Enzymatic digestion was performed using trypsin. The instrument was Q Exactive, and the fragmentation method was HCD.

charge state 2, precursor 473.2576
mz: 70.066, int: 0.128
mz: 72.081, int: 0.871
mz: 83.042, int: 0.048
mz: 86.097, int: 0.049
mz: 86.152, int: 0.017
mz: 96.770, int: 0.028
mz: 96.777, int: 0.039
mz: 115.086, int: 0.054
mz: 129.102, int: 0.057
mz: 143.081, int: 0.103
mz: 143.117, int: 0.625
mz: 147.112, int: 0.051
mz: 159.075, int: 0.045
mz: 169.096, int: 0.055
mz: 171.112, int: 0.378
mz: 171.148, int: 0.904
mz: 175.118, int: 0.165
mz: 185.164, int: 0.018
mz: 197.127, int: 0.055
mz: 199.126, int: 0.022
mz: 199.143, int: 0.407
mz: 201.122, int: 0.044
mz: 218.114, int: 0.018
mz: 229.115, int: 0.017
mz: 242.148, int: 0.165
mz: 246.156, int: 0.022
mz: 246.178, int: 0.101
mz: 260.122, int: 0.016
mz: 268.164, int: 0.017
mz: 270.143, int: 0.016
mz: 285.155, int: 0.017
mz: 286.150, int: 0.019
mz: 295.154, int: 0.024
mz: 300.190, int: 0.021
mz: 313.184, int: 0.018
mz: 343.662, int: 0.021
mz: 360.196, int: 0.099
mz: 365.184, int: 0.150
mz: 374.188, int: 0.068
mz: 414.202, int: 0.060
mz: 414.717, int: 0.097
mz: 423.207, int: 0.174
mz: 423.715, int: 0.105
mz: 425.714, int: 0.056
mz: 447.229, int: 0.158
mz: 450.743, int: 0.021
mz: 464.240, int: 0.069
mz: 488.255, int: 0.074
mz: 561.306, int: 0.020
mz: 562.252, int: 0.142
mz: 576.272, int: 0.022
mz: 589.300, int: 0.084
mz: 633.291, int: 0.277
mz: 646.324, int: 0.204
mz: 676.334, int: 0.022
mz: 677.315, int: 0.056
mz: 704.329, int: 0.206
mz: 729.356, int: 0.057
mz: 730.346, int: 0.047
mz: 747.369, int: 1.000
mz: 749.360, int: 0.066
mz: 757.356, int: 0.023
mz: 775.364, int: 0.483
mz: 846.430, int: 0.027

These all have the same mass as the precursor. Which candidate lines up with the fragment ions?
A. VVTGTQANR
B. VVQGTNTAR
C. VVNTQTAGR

A

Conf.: high
Identified fragments: 175.12 is y1 +R; 360.20 is y3 +AN; 488.26 is y4 +Q; 589.30 is y5 +T; 295.15 is y5 2+; 646.32 is y6 +G; 747.37 is y7 +T; 374.19 is y7 2+; 846.43 is y8 +V; 199.14 is b2 +VV; 300.19 is b3 +T; 286.15 is y5-H2O 2+; 729.36 is y7-H2O; 730.35 is y7-NH3; 365.18 is y7-H2O 2+; 414.72 is y8-H2O 2+; 171.15 is a2; 159.08 is int TG; 201.12 is int VT; 260.12 is int TGT; 72.08 is Imm-V